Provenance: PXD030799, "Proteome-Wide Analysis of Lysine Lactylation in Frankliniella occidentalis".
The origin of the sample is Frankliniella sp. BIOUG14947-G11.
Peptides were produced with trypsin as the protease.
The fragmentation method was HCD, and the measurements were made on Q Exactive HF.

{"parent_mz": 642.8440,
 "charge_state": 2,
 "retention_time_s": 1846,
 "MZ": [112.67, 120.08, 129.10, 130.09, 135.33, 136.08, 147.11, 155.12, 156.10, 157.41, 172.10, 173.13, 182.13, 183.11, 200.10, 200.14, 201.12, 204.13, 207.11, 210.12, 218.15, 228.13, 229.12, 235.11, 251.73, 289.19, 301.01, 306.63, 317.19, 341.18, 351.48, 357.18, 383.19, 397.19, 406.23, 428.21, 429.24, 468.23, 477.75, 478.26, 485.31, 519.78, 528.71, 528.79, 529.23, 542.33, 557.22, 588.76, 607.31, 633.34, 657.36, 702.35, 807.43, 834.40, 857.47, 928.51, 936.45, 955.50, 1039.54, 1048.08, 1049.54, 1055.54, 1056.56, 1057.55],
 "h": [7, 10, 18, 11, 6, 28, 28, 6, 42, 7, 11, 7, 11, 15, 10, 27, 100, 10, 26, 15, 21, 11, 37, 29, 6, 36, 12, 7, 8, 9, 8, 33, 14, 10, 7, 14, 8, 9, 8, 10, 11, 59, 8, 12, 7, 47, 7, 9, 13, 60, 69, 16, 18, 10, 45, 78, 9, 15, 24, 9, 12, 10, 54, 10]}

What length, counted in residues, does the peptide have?
Length: 12 residues.

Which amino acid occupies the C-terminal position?
K, that is, lysine.

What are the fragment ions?
  147.11 y1 +K
  218.15 y2 +A
  289.19 y3 +A
  485.31 y5 +PV
  542.33 y6 +G
  657.36 y7 +D
  857.47 y8 +K[Lactyl]
  429.24 y8²⁺
  928.51 y9 +A
  528.79 y10²⁺ +Q
  229.12 b2 +DI
  357.18 b3 +Q
  428.21 b4 +A
  129.10 y1-H2O
  130.09 y1-NH3
  200.14 y2-H2O
  1039.54 y10-NH3
  519.78 y10-H2O²⁺
  201.12 a2
  200.10 internal QA

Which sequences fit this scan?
{"DIQAK[Lactyl]DGPVAAK": 0.90}

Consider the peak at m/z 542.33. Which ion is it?
The peak at m/z 542.33 comes from y6, that is, the last 6 residues (GPVAAK), charge 1+.

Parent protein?
Uncharacterized protein LOC113208077 (LOC113208077, A0A6J1SN44, Frankliniella occidentalis), residues 227 to 238 (not unique: other genes encoding it, 1).

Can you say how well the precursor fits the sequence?
The theoretical value, m/z 642.8433, yields a relative error of +1.0 ppm.